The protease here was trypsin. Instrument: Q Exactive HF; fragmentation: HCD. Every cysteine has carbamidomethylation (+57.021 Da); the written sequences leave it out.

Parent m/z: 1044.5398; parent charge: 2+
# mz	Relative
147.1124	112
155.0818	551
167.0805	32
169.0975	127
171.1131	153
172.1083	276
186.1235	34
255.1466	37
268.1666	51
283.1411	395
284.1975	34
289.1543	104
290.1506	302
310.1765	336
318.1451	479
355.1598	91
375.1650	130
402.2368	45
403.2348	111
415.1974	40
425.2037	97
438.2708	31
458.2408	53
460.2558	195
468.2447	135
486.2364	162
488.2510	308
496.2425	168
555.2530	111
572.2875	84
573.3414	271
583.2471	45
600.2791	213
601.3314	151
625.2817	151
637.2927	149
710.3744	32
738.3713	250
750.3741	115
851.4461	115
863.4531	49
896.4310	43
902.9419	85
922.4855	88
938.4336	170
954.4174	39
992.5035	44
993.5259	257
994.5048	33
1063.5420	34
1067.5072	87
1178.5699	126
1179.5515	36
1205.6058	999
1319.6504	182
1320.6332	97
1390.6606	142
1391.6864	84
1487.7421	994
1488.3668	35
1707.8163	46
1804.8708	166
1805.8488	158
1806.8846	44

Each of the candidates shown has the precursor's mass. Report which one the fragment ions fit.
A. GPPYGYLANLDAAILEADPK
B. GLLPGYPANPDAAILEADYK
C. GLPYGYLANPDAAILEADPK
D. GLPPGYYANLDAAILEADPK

Option B: GLLPGYPANPDAAILEADYK.

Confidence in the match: 0.99
Explained peaks:
* 147.1124 = y1
* 155.0818 = int(PG)
* 169.0975 = int(PA)
* 171.1131 = b2
* 268.1666 = int(LPG)
* 283.1411 = int(PAN)
* 284.1975 = b3
* 310.1765 = y2
* 318.1451 = int(PGY)
* 355.1598 = int(PDAA)
* 415.1974 = int(PGYP)
* 425.2037 = y3
* 438.2708 = b5
* 468.2447 = int(PDAAI)
* 486.2364 = int(PGYPA)
* 496.2425 = y4
* 573.3414 = a6
* 600.2791 = int(PGYPAN)
* 601.3314 = b6
* 625.2817 = y5
* 738.3713 = y6
* 851.4461 = y7
* 902.9419 = y17++
* 922.4855 = y8
* 993.5259 = y9
* 1205.6058 = y11
* 1319.6504 = y12
* 1487.7421 = y14
* 1707.8163 = y16
* 1804.8708 = y17